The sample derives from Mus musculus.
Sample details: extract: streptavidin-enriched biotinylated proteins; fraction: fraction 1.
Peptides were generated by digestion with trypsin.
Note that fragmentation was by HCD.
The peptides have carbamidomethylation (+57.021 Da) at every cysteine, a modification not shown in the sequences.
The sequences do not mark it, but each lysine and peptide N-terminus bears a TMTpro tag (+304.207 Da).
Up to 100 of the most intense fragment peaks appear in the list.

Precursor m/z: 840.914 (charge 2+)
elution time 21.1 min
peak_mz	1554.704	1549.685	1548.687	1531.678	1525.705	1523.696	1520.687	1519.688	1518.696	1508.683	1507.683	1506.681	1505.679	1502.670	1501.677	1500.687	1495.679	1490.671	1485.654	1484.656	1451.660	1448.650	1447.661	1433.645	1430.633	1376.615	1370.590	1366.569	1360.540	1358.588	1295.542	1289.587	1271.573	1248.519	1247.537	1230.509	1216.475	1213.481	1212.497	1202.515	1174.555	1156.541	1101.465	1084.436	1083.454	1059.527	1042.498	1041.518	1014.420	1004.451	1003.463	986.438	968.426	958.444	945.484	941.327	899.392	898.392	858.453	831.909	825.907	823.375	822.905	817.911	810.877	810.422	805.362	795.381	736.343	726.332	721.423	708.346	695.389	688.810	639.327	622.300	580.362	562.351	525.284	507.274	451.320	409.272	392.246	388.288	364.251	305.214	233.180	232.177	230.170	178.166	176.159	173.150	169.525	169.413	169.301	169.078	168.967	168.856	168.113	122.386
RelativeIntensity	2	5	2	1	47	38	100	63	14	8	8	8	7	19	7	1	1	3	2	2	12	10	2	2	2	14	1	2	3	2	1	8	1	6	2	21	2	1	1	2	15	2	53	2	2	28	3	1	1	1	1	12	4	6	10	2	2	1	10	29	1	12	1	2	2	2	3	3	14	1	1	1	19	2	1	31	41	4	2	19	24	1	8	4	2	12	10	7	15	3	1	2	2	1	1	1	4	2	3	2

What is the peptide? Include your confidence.
#1 SDDNSYDEK: high, 99%

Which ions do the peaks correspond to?
305.214: cleaved tag, 364.251: a(1), 392.246: b(1), 451.320: y(1), 507.274: b(2), 562.351: y(2)-H2O, 580.362: y(2), 622.300: b(3), 695.389: y(3), 708.346: a(4), 736.343: b(4), 795.381: a(5), 805.362: b(5)-H2O, 823.375: b(5), 831.909: prec-H2O++, 858.453: y(4), 945.484: y(5), 958.444: a(6), 968.426: b(6)-H2O, 986.438: b(6), 1041.518: y(6)-H2O, 1042.498: y(6)-NH3, 1059.527: y(6), 1083.454: b(7)-H2O, 1084.436: b(7)-NH3, 1101.465: b(7), 1156.541: y(7)-H2O, 1174.555: y(7), 1202.515: a(8), 1212.497: b(8)-H2O, 1213.481: b(8)-NH3, 1230.509: b(8), 1271.573: y(8)-H2O, 1289.587: y(8)

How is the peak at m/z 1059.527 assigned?
m/z: 1059.527 | Ion: y(6) | Description: the last 6 residues (NSYDEK), charge 1+

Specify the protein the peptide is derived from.
Serine--tRNA ligase, cytoplasmic (Sars1, P26638), residues 258 to 266.